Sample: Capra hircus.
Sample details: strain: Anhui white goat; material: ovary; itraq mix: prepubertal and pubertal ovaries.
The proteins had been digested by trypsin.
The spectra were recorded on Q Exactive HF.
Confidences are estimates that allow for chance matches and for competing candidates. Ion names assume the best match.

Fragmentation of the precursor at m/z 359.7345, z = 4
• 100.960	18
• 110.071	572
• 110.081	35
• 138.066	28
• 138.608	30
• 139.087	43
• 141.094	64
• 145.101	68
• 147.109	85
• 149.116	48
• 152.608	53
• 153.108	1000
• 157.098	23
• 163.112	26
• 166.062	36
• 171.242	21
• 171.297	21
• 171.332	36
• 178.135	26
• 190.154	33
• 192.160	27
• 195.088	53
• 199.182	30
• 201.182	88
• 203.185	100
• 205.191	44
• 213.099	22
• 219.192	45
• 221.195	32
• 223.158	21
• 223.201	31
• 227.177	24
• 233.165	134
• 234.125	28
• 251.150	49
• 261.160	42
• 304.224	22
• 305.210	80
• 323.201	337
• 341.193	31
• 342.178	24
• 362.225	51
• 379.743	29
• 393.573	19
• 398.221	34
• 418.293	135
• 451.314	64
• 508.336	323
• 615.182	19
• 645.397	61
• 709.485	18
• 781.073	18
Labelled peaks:
imm(H) 110.071
whole tag 305.210
y3++ 323.201
y4++ 379.743
b1+ 418.293
y1+ 451.314
y2+ 508.336
y3+ 645.397
Peptide: (itraq8)-IIFLHGK(itraq8)
Confidence in the match: 0.98
PTMs: an iTRAQ 8-plex tag on the N-terminus and an iTRAQ 8-plex tag on K7
Monoisotopic mass: 1434.9172 Da
Precursor error: -5.8 ppm
Cleavages seen: 5 of 6
Precursor neutral mass: 1434.909 Da
Order taken from the database: I2-F3